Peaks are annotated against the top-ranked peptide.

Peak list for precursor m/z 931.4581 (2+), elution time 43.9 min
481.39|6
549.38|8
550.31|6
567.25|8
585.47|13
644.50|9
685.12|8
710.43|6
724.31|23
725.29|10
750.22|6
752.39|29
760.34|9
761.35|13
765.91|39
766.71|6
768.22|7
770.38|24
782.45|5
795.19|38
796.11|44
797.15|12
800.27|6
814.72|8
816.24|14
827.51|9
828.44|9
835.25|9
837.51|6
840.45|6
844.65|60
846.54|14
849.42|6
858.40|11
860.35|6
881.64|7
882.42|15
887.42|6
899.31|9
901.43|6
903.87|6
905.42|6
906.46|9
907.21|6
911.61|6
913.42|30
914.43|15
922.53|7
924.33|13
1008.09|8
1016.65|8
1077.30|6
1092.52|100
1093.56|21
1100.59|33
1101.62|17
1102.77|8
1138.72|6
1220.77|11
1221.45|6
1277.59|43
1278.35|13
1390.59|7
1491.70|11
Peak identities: 724.31 is y(6), 837.51 is y(7), 924.33 is y(8), 1092.52 is y(10), 1220.77 is y(11), 1277.59 is y(12), 1390.59 is y(13), 1491.70 is y(14), 796.11 is y(15)^2, 844.65 is y(16)^2, 585.47 is b(6), 770.38 is b(8), 1138.72 is b(12), 858.40 is b(17)^2, 906.46 is y(8)-H2O, 567.25 is b(6)-H2O, 752.39 is b(8)-H2O, 849.42 is b(9)-H2O, 922.53 is prec-H2O^2, 725.29 is y(6) 13C, 1093.56 is y(10) 13C
Likeliest peptide: SSPVTLGQPASISC[Carbamidomethyl]RSSQ
ID confidence: 99%
Could also be: n/a
PTMs: carbamidomethylation on C14
Precursor mass error: +0.9 ppm
Explained intensity: 49%
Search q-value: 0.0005
Source protein: Immunoglobulin kappa variable 2-24 (IGKV2-24, A0A0C4DH68)
Residues: 30-47
Species: Homo sapiens
Observed mass: 1860.902 Da

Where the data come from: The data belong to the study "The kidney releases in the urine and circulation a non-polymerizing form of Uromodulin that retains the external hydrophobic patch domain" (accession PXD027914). Biological source: Homo sapiens. Sample conditions: method: Orbitrap Fusion Lumos, chymotrypsin digest, CID. Cleaved with chymotrypsin. The fragmentation method was CID. Fragment m/z values are accurate only to about 0.5.